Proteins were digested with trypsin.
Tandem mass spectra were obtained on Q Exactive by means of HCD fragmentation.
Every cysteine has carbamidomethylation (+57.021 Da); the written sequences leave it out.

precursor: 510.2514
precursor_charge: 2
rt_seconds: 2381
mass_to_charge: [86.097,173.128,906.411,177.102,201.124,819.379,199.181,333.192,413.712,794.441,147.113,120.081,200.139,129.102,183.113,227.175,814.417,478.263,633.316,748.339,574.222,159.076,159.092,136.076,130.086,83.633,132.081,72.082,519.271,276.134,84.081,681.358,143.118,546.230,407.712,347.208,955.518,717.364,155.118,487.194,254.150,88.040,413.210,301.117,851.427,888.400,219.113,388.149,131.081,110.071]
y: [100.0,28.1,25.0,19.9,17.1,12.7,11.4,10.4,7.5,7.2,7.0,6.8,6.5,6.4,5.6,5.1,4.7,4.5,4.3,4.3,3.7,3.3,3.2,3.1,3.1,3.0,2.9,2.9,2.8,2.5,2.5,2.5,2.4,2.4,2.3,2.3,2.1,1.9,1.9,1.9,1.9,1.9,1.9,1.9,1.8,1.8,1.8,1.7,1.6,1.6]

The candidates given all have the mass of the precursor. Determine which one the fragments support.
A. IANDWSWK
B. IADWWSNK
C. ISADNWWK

Choice C, ISADNWWK. Matched b and y fragment ions: 3 for A, 2 for B and 8 for C.

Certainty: 0.99
Annotation:
immonium K-NH3 84.081
immonium L/I 86.097
immonium D 88.040
y1-H2O 129.102
y1-NH3 130.086
internal SA-CO 131.081
y1 147.113
internal SA 159.076
immonium W 159.092
a2 173.128
b2-H2O 183.113
b2 201.124
b3-H2O 254.150
y2 333.192
internal SADN 388.149
internal ADNW 487.194
y3 519.271
y4 633.316
y5 748.339
y6 819.379
y7-H2O 888.400
y7 906.411